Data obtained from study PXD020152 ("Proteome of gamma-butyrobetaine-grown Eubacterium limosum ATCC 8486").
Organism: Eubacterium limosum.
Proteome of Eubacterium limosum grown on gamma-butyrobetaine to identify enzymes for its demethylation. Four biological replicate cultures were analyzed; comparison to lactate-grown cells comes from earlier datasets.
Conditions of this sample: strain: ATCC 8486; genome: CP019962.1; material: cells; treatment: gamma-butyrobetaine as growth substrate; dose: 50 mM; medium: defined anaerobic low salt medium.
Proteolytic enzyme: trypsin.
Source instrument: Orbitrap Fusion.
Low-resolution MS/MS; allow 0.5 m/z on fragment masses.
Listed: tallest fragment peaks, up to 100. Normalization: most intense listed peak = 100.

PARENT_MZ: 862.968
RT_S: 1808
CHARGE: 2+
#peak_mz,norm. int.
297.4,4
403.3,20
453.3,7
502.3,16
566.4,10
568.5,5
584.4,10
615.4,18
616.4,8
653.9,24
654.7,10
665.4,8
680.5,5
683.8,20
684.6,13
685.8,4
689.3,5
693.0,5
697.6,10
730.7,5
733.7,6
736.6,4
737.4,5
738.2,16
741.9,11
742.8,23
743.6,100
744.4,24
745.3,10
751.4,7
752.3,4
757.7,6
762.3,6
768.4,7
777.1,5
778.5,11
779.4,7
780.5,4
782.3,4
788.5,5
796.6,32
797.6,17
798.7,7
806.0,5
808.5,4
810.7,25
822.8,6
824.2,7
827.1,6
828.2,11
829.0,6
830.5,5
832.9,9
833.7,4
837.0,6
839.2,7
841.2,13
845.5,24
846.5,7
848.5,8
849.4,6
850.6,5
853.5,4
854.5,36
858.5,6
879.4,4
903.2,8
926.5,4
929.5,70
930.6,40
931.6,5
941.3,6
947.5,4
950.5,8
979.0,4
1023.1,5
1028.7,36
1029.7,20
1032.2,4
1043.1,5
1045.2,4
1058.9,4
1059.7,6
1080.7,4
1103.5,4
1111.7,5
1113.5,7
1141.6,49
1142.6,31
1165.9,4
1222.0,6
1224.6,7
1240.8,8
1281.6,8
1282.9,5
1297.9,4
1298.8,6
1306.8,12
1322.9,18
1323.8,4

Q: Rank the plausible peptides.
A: LEGQGVLVANELVNNR [near certain]

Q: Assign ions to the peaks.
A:
m/z 403.3: y3
m/z 502.3: y4
m/z 566.4: b6-H2O
m/z 584.4: b6
m/z 615.4: y5
m/z 616.4: y5 isotope
m/z 680.5: b7-NH3
m/z 697.6: b7
m/z 741.9: y14++
m/z 778.5: b8-H2O
m/z 796.6: b8
m/z 797.6: b8 isotope
m/z 858.5: y7
m/z 929.5: y8
m/z 930.6: y8 isotope
m/z 1028.7: y9
m/z 1029.7: y9 isotope
m/z 1141.6: y10
m/z 1142.6: y10 isotope
m/z 1240.8: y11
m/z 1297.9: y12
m/z 1322.9: b13
m/z 1323.8: b13 isotope

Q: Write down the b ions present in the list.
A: b6, b7, b8 and b13.